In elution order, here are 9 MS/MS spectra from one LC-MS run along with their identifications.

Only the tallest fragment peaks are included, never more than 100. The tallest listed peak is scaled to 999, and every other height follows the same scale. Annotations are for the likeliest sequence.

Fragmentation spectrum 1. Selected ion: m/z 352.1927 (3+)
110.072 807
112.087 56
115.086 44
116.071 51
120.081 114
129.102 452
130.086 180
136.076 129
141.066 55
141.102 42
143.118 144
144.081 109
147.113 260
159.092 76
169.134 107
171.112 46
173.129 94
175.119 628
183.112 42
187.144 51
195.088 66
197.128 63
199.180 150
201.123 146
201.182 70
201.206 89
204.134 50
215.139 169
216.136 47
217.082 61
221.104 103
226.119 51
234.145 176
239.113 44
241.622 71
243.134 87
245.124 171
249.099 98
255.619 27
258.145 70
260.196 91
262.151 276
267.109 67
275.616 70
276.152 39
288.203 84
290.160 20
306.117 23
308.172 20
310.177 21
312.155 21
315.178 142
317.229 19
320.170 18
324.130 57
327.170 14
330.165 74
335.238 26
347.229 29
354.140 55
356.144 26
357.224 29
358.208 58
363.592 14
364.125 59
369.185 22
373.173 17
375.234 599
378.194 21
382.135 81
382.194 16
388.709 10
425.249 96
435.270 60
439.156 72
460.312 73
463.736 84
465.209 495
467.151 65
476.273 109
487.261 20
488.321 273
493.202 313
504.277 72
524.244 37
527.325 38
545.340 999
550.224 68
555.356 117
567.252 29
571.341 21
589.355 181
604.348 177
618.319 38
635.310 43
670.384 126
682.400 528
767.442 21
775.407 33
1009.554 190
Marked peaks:
545.340 y5
110.072 Imm-H
175.119 y1
375.234 y3
682.400 y6
493.202 b4-NH3
262.151 y2
488.321 y4
245.124 y2-NH3
201.123 IS internal
143.118 GL-CO internal
249.099 EH-H2O internal
173.129 IS-CO internal
463.736 y8(2+)
382.135 DEH internal
439.156 DEHG internal
275.616 b5-NH3(2+)
550.224 b5-NH3
267.109 EH internal
195.088 HG internal
364.125 DEH-H2O internal
358.208 y3-NH3
324.130 EHG internal
112.087 Imm-R-NH3
226.119 b2-H2O
216.136 a2
171.112 GL internal
239.113 EH-CO internal
183.112 IS-H2O internal
527.325 y5-H2O
775.407 b7-H2O
567.252 b5
357.224 y3-H2O
255.619 b4(2+)
356.144 b3-NH3
306.117 EHG-H2O internal
308.172 HGL internal
373.173 b3
Leading candidate: KDEHGLISR
Posterior probability: 99%
Matched intensity: 53%
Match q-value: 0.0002
From protein: Protein lethal(2)essential for life (LOC724367, A0A7M7LI93)
Protein positions: 117-125
Organism: Apis mellifera
Order taken from the database: D2-E3

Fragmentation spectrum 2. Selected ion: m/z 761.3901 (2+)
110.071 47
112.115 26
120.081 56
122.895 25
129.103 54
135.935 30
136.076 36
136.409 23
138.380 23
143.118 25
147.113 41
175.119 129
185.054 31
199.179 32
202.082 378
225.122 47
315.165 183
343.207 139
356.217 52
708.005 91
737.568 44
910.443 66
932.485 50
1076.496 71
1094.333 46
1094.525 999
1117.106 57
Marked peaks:
1094.525 y10
202.082 b2
315.165 b3
343.207 y3
175.119 y1
910.443 y8
120.081 Imm-F
136.076 Imm-Y
185.054 b2-NH3
Leading candidate: SNILPSAAYFDAPR
Posterior probability: 90%
Matched intensity: 72%
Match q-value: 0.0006
From protein: Vesicular integral-membrane protein VIP36 isoform X1 (552816, A0A7M7M5L3)
Protein positions: 280-293
Organism: Apis mellifera
Order taken from the database: S1-N2, P5-S6, A7-D11, A12-P13

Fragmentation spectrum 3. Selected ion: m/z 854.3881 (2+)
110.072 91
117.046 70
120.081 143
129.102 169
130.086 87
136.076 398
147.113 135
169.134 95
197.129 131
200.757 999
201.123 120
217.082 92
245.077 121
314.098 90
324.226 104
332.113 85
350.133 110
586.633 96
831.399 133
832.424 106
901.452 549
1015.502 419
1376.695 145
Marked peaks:
901.452 y9
1015.502 y10
129.102 y1-H2O
1376.695 y13
120.081 Imm-F
147.113 y1
245.077 b2
201.123 y2-NH3
350.133 SFD internal
217.082 a2
314.098 b3-H2O
130.086 y1-NH3
332.113 b3
Leading candidate: DESFDVNPASAIEDAK
Posterior probability: 90%
Matched intensity: 50%
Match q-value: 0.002
From protein: Annexin (LOC409068, A0A7M7LS63)
Protein positions: 353-368
Organism: Apis mellifera
Order taken from the database: D1-E2, F4-V6, P8-A15

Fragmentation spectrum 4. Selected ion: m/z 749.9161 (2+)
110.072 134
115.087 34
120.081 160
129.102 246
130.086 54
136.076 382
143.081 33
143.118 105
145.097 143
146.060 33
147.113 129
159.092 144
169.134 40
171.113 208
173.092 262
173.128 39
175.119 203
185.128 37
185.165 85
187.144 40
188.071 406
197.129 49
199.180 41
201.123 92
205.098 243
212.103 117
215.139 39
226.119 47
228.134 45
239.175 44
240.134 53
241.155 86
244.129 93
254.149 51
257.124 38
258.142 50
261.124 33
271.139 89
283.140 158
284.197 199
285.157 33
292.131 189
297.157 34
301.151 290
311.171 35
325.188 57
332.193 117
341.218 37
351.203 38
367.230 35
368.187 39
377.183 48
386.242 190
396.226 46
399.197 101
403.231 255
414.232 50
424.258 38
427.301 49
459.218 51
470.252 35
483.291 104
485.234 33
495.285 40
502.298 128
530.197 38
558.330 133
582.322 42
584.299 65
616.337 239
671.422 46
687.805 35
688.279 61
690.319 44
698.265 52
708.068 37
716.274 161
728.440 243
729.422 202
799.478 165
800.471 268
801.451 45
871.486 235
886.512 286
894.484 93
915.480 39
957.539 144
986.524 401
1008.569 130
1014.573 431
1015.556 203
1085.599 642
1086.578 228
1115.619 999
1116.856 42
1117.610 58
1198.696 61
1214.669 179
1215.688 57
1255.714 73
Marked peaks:
1085.599 y11
986.524 y10
301.151 b4
800.471 y8
173.092 b2
403.231 y4
129.102 y1-H2O
616.337 y6
871.486 y9
729.422 y7
386.242 a5
283.140 b4-H2O
145.097 a2
147.113 y1
502.298 y5
332.193 y3
244.129 b3
1255.714 y13
1198.696 y12
130.086 y1-NH3
414.232 b5
258.142 y2-NH3
226.119 b3-H2O
396.226 b5-H2O
228.134 VAG internal
495.285 b6-H2O
257.124 AGQ internal
341.218 AGIV internal
285.157 NVA internal
Leading candidate: TAAGIVDAALNVAGQK
Posterior probability: 99%
Matched intensity: 36%
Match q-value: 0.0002
From protein: protein disulfide-isomerase (412526, A0A7M7R900)
Protein positions: 114-129
Organism: Apis mellifera
Order taken from the database: T1-A2, G14-Q15

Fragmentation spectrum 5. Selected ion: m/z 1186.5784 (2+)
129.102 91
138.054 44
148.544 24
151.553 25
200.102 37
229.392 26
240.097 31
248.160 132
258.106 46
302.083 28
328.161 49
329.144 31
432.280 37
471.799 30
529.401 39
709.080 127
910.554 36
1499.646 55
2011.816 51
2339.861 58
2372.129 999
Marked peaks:
248.160 y2
129.102 y1-H2O
1499.646 b13
328.161 b3
200.102 b2
432.280 y4
Leading candidate: AQQELEEAEERADLAEQAITK
Posterior probability: 90%
Matched intensity: 20%
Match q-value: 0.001
From protein: Myosin heavy chain, muscle isoform X13 (LOC409843, A0A7M7IMM0)
Protein positions: 1903-1923
Organism: Apis mellifera
Order taken from the database: A1-Q2, E4-D13, L14-Q17, A18-I19, T20-K21

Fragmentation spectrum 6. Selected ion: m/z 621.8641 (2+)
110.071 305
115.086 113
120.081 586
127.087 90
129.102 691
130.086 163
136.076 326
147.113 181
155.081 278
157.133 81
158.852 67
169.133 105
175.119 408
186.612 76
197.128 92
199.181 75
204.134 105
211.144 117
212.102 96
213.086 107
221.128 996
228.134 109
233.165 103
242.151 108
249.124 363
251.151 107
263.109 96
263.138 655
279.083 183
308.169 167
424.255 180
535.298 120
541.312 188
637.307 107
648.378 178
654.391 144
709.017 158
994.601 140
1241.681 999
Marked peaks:
221.128 a2
129.102 y1-H2O
120.081 Imm-F
249.124 b2
110.071 Imm-H
541.312 y5
147.113 y1
130.086 y1-NH3
654.391 y6
994.601 y9
Leading candidate: TFLNLLGHISK
Posterior probability: 90%
Matched intensity: 41%
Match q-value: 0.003
From protein: V-type proton ATPase subunit H isoform X1 (409055, A0A7M7GF80)
Protein positions: 84-94
Organism: Apis mellifera
Order taken from the database: T1-F2, L3-L5, G7-S10

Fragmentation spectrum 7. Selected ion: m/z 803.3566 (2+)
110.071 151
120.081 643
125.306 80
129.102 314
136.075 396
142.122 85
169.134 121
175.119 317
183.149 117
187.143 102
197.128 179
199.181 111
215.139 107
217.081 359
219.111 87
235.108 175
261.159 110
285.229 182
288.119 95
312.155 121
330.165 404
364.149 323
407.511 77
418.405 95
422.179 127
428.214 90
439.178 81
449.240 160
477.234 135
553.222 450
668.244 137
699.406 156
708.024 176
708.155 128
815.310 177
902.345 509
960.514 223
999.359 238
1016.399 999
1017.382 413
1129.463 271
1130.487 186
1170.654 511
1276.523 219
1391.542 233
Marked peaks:
1016.399 y8
120.081 Imm-F
902.345 y7
553.222 y4
330.165 b3
217.081 TD internal
364.149 TDF internal
175.119 y1
1129.463 y9
999.359 y8-NH3
1276.523 y10
197.128 b2-H2O
815.310 y6
235.108 SF internal
449.240 a4
668.244 y5
477.234 b4
422.179 y3
312.155 b3-H2O
261.159 FL internal
215.139 b2
187.143 a2
Leading candidate: ITDFLNSFDMSC[Carbamidomethyl]R
Posterior probability: 99%
Matched intensity: 60%
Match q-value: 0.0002
From protein: Probable protein BRICK1-B (LOC107965288, A0A7M7MQP1)
Protein positions: 33-45
Organism: Apis mellifera
Order taken from the database: I1-T2, S11-C12

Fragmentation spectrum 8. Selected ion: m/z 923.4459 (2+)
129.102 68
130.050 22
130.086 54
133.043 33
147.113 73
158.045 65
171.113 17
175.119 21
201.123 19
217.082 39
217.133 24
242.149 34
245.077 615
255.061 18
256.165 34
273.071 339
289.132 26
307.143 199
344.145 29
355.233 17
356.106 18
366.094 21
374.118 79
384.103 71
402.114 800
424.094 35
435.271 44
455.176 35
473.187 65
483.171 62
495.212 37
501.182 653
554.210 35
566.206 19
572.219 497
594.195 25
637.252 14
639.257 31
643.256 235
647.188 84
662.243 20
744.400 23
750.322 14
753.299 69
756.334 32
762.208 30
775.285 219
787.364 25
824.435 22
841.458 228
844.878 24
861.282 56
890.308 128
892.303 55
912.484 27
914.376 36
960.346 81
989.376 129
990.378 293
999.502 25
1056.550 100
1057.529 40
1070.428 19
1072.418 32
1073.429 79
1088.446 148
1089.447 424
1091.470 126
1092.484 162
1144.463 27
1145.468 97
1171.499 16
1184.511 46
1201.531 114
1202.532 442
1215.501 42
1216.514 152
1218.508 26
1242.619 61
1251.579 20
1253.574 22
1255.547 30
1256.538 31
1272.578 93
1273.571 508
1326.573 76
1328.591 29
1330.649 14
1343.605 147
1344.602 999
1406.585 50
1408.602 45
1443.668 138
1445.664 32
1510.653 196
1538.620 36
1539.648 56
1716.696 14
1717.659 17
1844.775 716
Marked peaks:
841.458 y7
1056.550 y10
1242.619 y11
435.271 y3
912.484 y8
744.400 y6
824.435 y7-NH3
175.119 y1
Leading candidate: ASGGPFSWGSAPPPDFIR
Posterior probability: 90%
Matched intensity: 5%
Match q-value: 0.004
From protein: Large proline-rich protein BAG6 (LOC408889, A0A7M7L5F7)
Protein positions: 527-544
Organism: Apis mellifera
Order taken from the database: A1-S7, G9-S10, P13-D15, F16-I17

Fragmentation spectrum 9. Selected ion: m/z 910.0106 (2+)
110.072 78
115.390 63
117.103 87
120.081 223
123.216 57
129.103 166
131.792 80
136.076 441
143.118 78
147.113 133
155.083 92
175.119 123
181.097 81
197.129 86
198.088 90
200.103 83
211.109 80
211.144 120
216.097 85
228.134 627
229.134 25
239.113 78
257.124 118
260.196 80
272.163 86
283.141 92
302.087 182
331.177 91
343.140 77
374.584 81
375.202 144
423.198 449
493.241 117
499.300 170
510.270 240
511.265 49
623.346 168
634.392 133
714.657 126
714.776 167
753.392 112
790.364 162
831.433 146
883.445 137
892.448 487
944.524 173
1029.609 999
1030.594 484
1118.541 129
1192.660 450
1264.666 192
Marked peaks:
1029.609 y9
228.134 b2
136.076 Imm-Y
510.270 PNALN internal
120.081 Imm-F
623.346 PNALNI internal
129.103 y1-H2O
375.202 NIF internal
147.113 y1
634.392 y5
283.141 PNA internal
260.196 y2
211.109 b2-NH3
Leading candidate: VQQSLAYPNALNIFLK
Posterior probability: 90%
Matched intensity: 39%
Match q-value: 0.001
From protein: Glutathione synthetase (411372, A0A7M7R5G2)
Protein positions: 308-323
Organism: Apis mellifera
Order taken from the database: V1-Q2, Q3-Y7, P8-L11, N12-F14

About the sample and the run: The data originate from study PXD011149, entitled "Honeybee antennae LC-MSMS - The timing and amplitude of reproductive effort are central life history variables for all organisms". The origin of the sample is Apis mellifera. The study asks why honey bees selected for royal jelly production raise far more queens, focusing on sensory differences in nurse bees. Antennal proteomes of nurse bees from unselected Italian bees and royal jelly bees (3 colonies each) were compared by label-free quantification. Proteins were digested with trypsin. MS/MS acquired on Q Exactive.